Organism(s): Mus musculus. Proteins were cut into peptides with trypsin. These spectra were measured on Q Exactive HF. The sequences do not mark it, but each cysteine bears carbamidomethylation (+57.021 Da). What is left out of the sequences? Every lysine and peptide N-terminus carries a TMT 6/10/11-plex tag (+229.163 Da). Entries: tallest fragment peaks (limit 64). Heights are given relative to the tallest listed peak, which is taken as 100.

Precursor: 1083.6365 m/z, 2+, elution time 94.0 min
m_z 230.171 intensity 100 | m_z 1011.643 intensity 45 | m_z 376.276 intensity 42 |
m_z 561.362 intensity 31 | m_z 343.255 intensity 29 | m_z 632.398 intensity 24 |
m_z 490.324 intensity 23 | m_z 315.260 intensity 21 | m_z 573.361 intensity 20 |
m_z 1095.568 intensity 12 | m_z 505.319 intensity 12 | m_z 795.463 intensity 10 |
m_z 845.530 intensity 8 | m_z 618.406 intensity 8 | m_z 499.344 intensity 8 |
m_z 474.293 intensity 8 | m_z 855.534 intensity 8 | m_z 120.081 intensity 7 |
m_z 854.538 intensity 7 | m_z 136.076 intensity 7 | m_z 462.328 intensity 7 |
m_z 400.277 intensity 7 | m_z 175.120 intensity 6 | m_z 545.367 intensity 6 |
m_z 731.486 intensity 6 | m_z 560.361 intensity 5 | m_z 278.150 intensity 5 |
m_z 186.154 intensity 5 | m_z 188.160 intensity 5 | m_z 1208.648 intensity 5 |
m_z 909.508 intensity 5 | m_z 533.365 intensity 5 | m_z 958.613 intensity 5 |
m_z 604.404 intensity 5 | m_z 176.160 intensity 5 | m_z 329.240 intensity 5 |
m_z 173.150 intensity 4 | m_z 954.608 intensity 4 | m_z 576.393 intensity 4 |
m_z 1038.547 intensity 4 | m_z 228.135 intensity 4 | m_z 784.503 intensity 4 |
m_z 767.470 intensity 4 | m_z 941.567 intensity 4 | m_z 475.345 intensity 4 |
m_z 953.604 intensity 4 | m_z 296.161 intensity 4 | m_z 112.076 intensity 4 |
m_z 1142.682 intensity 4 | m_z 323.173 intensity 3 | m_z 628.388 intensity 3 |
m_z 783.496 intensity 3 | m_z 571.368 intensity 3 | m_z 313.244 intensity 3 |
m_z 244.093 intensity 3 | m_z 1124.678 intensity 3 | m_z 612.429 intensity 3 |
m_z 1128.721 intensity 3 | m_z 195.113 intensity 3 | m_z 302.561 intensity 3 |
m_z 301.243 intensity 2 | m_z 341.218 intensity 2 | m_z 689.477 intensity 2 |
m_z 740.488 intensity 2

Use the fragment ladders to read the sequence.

The precursor appears at m/z 1083.6365 with charge 2+; its neutral mass is 2165.258 Da.

For the y series, read from the C-terminus and start from water plus a proton (19.018):
y1 376.276: +357.258 = K(+229.16)
y2 505.319: +129.043 = E
y3 618.406: +113.087 = L/I
y4 731.486: +113.080 = L/I
y5 845.530: +114.044 = N
y6 958.613: +113.083 = L/I
y8 1128.721: +170.108 = possibly A + V, or G + L/I (order not shown)
Remainder from the last y ion to MH+: 1037.54 = a stretch of undetermined residues

b-ion series, N-terminus onward, starting at 1.007 (a proton):
b1 343.255: +342.248 = L/I with the terminal +229.16
b2 490.324: +147.069 = F
b3 561.362: +71.038 = A
b4 632.398: +71.036 = A
b5 795.463: +163.065 = Y
b6 909.508: +114.045 = N
b7 1038.547: +129.039 = E
b8 1095.568: +57.021 = G
b9 1208.648: +113.080 = L/I

So the match is LFAAYNEGIINLLEK, and its mass works out to 2165.250 Da. Caveat: nothing in these steps tells L from I.

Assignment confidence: firm, 99%
Ions assigned:
- imm. F, 120.081
- imm. Y, 136.076
- internal IN, 228.135
- cleaved tag, 230.171
- internal NE, 244.093
- a(1), 315.260
- internal IIN, 341.218
- b(1), 343.255
- y(1), 376.276
- a(2), 462.328
- b(2), 490.324
- y(2), 505.319
- a(3), 533.365
- b(3), 561.362
- a(4), 604.404
- y(3), 618.406
- b(4), 632.398
- y(4), 731.486
- a(5), 767.470
- b(5), 795.463
- y(5), 845.530
- b(6), 909.508
- y(6), 958.613
- b(7), 1038.547
- b(8), 1095.568
- y(8), 1128.721
- b(9), 1208.648